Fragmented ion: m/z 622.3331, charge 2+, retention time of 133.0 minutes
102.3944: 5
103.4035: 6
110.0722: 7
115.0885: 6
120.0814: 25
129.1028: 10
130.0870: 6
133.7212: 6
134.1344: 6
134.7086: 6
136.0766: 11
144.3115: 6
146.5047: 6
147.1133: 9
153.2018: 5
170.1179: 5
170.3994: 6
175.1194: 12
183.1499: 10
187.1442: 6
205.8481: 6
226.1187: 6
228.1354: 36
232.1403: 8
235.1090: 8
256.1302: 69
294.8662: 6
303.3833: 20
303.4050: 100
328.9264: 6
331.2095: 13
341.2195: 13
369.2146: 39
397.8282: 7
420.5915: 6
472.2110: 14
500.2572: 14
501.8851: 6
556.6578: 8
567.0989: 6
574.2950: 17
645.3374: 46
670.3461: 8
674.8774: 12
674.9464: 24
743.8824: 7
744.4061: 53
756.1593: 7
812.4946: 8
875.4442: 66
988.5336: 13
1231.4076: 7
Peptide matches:
- (fo)-NILMVANEVGR: 0.90
Modifications: formylation on the N-terminus; Elemental formula: C52H90N16O17S; Precursor error: +10.1 ppm; Intensity explained: 49%; Cleavages seen: 8 of 10; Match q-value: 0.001; Protein match: ATP synthase subunit gamma, mitochondrial (ATPsyngamma, O01666); Position in protein: 147-157; Taxon: Drosophila melanogaster; Neutral mass: 1242.652 Da; Residues the ladder does not order: N1-I2, N7-E8
Peaks accounted for:
y1: 175.1194
y2: 232.1403
y3: 331.2095
y5: 574.2950
y6: 645.3374
y7: 744.4061
y8: 875.4442
y9: 988.5336
b2: 256.1302
b3: 369.2146
b4: 500.2572
a2: 228.1354
a3: 341.2195

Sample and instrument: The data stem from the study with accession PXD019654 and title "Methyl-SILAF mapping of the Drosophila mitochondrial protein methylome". Taxonomy: Drosophila melanogaster. Proteins were subjected to digestion with trypsin. Precursors were fragmented using HCD.